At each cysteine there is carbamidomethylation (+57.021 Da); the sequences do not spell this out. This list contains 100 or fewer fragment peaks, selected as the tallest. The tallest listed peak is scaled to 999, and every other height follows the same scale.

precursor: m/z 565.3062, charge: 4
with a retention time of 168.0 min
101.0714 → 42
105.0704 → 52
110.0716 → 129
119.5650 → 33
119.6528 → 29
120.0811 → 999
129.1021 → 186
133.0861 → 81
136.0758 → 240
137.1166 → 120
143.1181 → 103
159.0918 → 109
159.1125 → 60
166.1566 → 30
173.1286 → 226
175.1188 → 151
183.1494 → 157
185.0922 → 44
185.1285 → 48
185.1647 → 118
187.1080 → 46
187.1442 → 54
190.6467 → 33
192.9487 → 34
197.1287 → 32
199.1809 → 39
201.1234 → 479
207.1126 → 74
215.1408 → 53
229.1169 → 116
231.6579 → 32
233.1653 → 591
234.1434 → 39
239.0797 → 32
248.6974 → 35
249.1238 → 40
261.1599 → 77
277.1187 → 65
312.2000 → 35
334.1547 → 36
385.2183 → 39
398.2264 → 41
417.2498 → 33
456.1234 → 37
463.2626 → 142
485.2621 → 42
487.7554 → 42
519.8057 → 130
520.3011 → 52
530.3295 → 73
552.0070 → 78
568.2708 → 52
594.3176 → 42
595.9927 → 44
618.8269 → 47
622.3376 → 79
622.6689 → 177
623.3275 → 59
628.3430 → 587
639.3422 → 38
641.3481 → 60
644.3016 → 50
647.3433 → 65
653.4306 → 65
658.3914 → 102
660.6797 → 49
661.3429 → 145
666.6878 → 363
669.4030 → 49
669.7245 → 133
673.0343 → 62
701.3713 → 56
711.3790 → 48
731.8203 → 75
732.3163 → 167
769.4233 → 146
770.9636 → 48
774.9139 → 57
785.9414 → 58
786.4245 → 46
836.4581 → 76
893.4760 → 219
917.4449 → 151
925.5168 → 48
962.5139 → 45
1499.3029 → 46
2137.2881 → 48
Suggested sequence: FLDPNTLERLTYHQLLER (confidence 0.85) or FLN(deam)PNTLERLTYHQLLER (confidence 0.05)
Modified residues: none
Monoisotopic mass: 2257.1855 Da
Matched intensity: 50%
Backbone bonds with an ion: 10 of 17
Measured neutral mass: 2257.196 Da
Explained peaks for the first candidate: 175.1188 [y1]; 417.2498 [y3]; 530.3295 [y4]; 658.3914 [y5]; 398.2264 [y6^2]; 785.9414 [y12^2]; 836.4581 [y13^2]; 893.4760 [y14^2]; 595.9927 [y14^3]; 628.3430 [y15^3]; 666.6878 [y16^3]; 261.1599 [b2]; 233.1653 [a2]; 187.1442 [TL-28 internal]; 197.1287 [TL-18 internal]; 201.1234 [LD-28 internal]; 215.1408 [TL internal]; 229.1169 [LD internal]; 711.3790 [PNTLER internal]; 101.0714 [immonium Q]; 110.0716 [immonium H]; 120.0811 [immonium F]; 136.0758 [immonium Y]

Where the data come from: The sample was prepared from Homo sapiens. Fragmentation technique: HCD.